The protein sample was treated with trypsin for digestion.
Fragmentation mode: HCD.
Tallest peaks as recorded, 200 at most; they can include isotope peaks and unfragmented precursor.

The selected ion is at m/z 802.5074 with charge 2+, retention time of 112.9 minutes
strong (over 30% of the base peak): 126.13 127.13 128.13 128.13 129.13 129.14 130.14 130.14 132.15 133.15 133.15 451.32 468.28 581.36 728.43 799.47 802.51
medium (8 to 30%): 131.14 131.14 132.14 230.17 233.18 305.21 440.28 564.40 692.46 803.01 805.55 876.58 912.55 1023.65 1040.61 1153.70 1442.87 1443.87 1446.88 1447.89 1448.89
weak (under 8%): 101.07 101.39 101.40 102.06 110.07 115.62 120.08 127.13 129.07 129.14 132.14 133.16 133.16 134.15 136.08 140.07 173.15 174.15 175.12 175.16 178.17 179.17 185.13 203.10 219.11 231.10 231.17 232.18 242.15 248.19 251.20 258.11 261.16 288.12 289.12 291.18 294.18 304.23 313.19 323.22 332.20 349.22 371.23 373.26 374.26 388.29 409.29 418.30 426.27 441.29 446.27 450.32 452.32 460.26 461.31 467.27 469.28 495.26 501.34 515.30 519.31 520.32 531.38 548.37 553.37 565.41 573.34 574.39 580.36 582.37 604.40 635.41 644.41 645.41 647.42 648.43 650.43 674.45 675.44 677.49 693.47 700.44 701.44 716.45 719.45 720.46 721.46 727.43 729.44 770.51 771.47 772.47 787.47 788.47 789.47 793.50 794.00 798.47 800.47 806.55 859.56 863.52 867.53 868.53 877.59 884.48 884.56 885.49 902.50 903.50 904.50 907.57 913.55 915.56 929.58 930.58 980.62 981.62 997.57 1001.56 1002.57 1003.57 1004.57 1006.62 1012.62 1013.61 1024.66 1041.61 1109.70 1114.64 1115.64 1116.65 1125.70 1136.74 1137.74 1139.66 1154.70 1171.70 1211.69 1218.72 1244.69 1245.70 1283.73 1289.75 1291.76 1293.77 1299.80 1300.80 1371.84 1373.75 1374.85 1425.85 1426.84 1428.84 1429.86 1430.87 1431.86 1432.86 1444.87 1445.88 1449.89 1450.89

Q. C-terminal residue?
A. The residue is lysine (K).

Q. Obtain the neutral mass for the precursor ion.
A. In daltons, 1603.000, from (m/z − 1.00728) × 2.

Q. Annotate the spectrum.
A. 451.32 y1 +K(tmtpro), 564.40 y2 +L, 692.46 y3 +Q, 805.55 y4 +L, 876.58 y5 +A, 1023.65 y6 +F, 1136.74 y7 +L, 468.28 b1 +(tmtpro)-Y, 581.36 b2 +L, 728.43 b3 +F, 799.47 b4 +A, 912.55 b5 +L, 1040.61 b6 +Q, 1153.70 b7 +L, 674.45 y3-18, 675.44 y3-17, 859.56 y5-17, 1006.62 y6-17, 440.28 a1, 553.37 a2, 700.44 a3, 771.47 a4, 884.56 a5, 1012.62 a6, 1125.70 a7, 793.50 precursor-18(2+), 794.00 precursor-17(2+), 802.51 precursor(2+), 185.13 int. AL, 219.11 int. FA, 242.15 int. LQ, 261.16 int. LF, 313.19 int. ALQ, 332.20 int. LFA, 426.27 int. ALQL, 460.26 int. FALQ, 101.07 immonium Q, 120.08 immonium F, 136.08 immonium Y, 305.21 intact tag, 126.13 reporter ion, 127.13 reporter ion, 127.13 reporter ion, 128.13 reporter ion, 128.13 reporter ion, 129.13 reporter ion, 129.14 reporter ion, 129.14 reporter ion, 130.14 reporter ion, 130.14 reporter ion, 131.14 reporter ion, 131.14 reporter ion, 132.14 reporter ion, 132.14 reporter ion, 132.15 reporter ion, 133.15 reporter ion, 133.15 reporter ion, 133.16 reporter ion, 134.15 reporter ion, 441.29 a1 M+1, 452.32 y1 M+1, 469.28 b1 M+1, 565.41 y2 M+1, 582.37 b2 M+1, 693.47 y3 M+1, 701.44 a3 M+1, 729.44 b3 M+1, 772.47 a4 M+1, 800.47 b4 M+1, 803.01 precursor(2+) M+1, 806.55 y4 M+1, 877.59 y5 M+1, 913.55 b5 M+1, 1024.66 y6 M+1, 1041.61 b6 M+1, 1137.74 y7 M+1, 1154.70 b7 M+1

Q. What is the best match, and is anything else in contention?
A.
  (tmtpro)-YLFALQLK(tmtpro) (prob. 99%)

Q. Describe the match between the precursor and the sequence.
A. The calculated m/z comes out at 802.5070, for an error of +0.5 ppm.

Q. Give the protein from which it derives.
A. FERM, ARHGEF and pleckstrin domain-containing protein 2 (FARP2, O94887, Homo sapiens), residues 138 to 145.

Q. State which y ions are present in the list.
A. y1, y2, y3, y4, y5, y6 and y7.

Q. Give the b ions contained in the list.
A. b1, b2, b3, b4, b5, b6 and b7.